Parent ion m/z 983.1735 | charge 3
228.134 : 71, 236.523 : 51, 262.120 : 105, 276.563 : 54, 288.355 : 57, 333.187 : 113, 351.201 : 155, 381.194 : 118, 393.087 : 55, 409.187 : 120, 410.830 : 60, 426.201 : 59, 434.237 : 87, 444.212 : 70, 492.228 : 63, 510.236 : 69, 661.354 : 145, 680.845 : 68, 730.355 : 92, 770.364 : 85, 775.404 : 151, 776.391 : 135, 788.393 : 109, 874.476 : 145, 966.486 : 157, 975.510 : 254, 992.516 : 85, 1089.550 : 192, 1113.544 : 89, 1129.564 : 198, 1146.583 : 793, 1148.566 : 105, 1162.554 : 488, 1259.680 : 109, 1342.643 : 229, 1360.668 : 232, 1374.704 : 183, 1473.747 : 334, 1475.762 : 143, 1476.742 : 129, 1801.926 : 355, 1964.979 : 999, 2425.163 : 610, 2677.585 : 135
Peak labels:
333.187,y(3)
434.237,y(4)
661.354,y(6)
775.404,y(7)
874.476,y(8)
975.510,y(9)
1089.550,y(10)
1146.583,y(11)
1259.680,y(12)
444.212,b(5)
1360.668,b(13)
680.845,b(13)²⁺
1473.747,b(14)
1801.926,b(17)
1129.564,y(11)-NH3
426.201,b(5)-H2O
1342.643,b(13)-H2O
228.134,int VQ
262.120,int FN
Best match: SDLGAVQNRFNSAITNLGNTVNNLTSAR, probability 0.90
Modified residues: none
Calculated monoisotopic mass: 2946.4908 Da
Precursor error: +2.7 ppm
Intensity explained: 46%
Cleavages seen: 12 of 27
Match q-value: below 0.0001
Observed mass: 2946.499 Da

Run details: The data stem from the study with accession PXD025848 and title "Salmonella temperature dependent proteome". The sample under study is from Salmonella enterica subsp. enterica serovar Typhimurium str. 14028S. Late-log cells lysed in 9.3 M urea; DTT reduction, iodoacetamide alkylation, LysC/trypsin digestion; nano-LC on PepMap C18 (50 cm, 180 min gradient) with Q Exactive Plus, data-dependent MS/MS, label-free quantification. The sample: strain: 14028s (NCTC 12023); genotype: wild type; material: whole cell lysate; treatment: growth temperature 20 °C; medium: LB medium. Enzymatic digestion was performed using trypsin.